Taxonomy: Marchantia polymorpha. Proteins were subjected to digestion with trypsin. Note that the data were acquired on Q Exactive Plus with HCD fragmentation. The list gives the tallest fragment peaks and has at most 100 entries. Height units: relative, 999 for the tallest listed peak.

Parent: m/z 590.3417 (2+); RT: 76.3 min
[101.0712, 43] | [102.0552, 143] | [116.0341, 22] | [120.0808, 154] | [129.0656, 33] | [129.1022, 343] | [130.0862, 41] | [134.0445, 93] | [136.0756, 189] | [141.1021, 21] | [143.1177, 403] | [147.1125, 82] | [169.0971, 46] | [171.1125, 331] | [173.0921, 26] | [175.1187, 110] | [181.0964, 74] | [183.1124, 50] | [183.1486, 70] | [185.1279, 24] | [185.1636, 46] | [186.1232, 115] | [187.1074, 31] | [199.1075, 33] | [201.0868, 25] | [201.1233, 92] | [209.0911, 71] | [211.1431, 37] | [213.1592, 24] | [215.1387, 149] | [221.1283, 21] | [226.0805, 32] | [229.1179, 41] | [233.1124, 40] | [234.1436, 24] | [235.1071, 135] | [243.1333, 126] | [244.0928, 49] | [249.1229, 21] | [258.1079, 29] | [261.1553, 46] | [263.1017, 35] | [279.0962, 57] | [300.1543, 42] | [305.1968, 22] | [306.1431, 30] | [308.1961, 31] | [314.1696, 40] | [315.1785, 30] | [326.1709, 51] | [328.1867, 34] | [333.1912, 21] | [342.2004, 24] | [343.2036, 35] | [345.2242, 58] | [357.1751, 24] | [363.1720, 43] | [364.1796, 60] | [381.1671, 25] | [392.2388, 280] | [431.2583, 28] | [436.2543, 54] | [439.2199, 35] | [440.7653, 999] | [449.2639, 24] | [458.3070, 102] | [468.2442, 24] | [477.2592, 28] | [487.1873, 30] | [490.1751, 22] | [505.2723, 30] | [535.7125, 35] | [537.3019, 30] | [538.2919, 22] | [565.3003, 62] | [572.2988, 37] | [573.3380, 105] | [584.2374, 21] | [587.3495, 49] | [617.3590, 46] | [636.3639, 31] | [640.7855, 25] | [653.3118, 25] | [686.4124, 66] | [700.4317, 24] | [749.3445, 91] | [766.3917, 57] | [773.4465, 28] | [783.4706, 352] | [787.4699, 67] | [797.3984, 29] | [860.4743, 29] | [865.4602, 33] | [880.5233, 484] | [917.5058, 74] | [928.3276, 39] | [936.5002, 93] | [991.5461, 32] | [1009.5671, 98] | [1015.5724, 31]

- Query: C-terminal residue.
  Arginine (R).

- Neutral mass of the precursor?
  It is 1178.669 Da, since (m/z − 1.00728) × 2 gives that value.

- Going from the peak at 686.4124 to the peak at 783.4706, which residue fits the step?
  A gap of 97.0582 fits proline (P), residue mass 97.0528.

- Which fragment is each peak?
  y8²⁺ 440.7653 | y8 880.5233 | a2 143.1177 | y7 783.4706 | b2 171.1125 | y7²⁺ 392.2388 | imm. E 102.0552 | y1 175.1187 | y5 573.3380 | y4 458.3070 | y9 1009.5671 | int(VE-CO) 201.1233 | int(PL-CO) 183.1486 | y6 686.4124 | y3 345.2242 | int(VEP) 326.1709 | b3 300.1543 | int(VE) 229.1179 | int(PL) 211.1431 | y9-H2O 991.5461 | int(PPL) 308.1961 | int(LA) 185.1279 | int(LDL) 342.2004

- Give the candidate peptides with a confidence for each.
  AVEPPLDLAVR, 99%

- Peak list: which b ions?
  b2 and b3.

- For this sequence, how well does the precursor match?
  Theoretical m/z = 590.3402, thus error = +2.5 ppm.

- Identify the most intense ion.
  m/z 440.7653 = y8²⁺; the last 8 residues (PPLDLAVR), charge 2+.